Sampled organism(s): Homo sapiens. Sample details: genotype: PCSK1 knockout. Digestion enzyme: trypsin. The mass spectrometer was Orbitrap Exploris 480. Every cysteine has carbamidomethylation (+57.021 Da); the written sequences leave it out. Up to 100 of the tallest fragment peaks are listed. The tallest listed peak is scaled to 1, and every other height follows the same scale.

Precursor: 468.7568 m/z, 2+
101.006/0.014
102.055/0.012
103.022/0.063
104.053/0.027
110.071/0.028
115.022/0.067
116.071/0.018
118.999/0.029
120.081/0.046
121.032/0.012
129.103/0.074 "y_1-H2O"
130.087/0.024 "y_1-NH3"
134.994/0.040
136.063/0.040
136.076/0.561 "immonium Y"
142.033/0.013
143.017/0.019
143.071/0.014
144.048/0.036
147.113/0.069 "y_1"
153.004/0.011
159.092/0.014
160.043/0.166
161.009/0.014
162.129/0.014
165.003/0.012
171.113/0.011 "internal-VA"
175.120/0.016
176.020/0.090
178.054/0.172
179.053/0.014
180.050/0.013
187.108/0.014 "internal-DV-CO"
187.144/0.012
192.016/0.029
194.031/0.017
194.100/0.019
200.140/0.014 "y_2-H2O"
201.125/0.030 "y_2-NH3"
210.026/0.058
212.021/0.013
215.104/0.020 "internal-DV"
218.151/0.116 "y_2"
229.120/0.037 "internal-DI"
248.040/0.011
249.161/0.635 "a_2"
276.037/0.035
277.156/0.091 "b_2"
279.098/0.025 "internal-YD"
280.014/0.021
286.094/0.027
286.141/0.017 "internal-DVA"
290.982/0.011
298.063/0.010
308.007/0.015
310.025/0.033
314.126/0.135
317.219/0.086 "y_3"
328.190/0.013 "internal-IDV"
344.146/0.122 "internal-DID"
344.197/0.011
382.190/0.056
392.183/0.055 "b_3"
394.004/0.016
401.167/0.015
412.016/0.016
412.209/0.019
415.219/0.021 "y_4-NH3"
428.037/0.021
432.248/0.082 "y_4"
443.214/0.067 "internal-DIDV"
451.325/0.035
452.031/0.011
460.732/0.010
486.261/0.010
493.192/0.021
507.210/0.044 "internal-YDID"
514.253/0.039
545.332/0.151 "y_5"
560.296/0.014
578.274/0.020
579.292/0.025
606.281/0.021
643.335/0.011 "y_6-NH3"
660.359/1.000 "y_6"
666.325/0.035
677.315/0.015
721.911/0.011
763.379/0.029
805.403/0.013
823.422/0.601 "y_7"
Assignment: LYDIDVAK 99%
Monoisotopic mass: 935.4964 Da
Precursor error: +2.8 ppm
Bond coverage: 7 of 7
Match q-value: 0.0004
Species: Homo sapiens
Measured neutral mass: 935.499 Da